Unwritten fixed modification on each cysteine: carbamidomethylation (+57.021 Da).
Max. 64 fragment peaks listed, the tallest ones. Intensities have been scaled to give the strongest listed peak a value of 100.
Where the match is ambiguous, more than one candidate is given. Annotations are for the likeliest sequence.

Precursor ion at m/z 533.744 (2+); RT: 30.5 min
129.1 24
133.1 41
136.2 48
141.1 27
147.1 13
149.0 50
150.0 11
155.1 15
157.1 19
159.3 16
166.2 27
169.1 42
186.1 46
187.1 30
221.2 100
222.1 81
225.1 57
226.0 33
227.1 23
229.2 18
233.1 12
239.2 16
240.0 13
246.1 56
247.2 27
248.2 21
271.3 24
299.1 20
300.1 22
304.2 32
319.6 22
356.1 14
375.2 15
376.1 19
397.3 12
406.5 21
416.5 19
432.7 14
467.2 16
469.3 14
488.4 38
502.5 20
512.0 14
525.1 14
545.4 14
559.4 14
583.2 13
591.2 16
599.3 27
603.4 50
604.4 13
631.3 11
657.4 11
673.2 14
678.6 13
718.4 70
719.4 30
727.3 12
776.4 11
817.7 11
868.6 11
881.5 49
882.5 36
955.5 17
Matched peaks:
136.2 imm. Y
157.1 y1-18
169.1 b2-17
186.1 b2
246.1 y2
375.2 y3
488.4 y4
525.1 precursor-18^2
603.4 y5
604.4 y5 M+1
718.4 y6
719.4 y6 M+1
881.5 y7
Potential peptides:
1. ANYDDLEAR	99%
Modifications: none
Intensity explained: 30%
Bonds covered: 6 of 8
Protein match: Poly(A) polymerase PcnA (pcnB, I7GBZ5)
Taxon: Mycolicibacterium smegmatis
Neutral mass: 1065.473 Da
Residues whose order the peaks leave open: A1-N2, A8-R9

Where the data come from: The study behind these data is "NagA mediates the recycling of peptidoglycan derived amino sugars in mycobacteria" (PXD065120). Taxonomy: Mycolicibacterium smegmatis. Sample conditions: material: whole cells; medium: Middlebrook 7H9; time: mid-exponential phase (OD600 0.8); genotype: wild type. Proteins were cut into peptides with trypsin. Analysis was carried out on Orbitrap Fusion. Low-resolution MS/MS; allow 0.5 m/z on fragment masses.